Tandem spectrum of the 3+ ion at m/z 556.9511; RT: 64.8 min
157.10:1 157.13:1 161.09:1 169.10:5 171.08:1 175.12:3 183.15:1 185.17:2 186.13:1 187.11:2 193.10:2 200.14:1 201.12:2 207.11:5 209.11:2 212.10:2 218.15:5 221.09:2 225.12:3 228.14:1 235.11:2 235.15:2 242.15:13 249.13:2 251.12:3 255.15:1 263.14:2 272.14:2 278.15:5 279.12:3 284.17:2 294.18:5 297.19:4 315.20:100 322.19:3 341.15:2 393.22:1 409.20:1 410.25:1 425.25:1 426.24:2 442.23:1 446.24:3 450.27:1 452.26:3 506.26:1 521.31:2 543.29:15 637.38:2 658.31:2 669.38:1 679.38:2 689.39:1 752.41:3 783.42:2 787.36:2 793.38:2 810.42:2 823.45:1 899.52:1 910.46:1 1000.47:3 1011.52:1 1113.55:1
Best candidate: YAIAHINVEDPSSPR - 0.99
Modifications: none | Bonds covered: 9 of 14 | From protein: Nucleoporin Nup133/Nup155-like N-terminal domain-containing protein (A0A8R2R3M0) | Location: 340-354 | Protein's organism: Bombyx mori | Observed mass: 1667.831 Da | Residues the ladder does not order: Y1-A2, I3-H5, S12-P14
Annotated peaks:
175.12,y1+
446.24,y4+
543.29,y5+
272.14,y5++
658.31,y6+
787.36,y7+
1000.47,y9+
1113.55,y10+
235.11,b2+
669.38,b6+
783.42,b7+
1011.52,b9+
506.26,b9++
255.15,y2-NH3+
263.14,y5-H2O++
207.11,a2+
Further peaks fit a co-eluting peptide: VGYEEFPNEFTSADGKPAHK (4+), giving b2+ 157.10, y2+ 284.17, y4+ 452.26, y6+ 637.38, y7+ 752.41, y8+ 823.45

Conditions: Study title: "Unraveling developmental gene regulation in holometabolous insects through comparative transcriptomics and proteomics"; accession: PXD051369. Sample source (organism): Bombyx mori. Sample details: material: whole animal; time: pupa, day 3 post-pupation; stage: pupa. Digestion of the proteins employed trypsin. MS2 spectra: HCD, acquired on Orbitrap Exploris 480.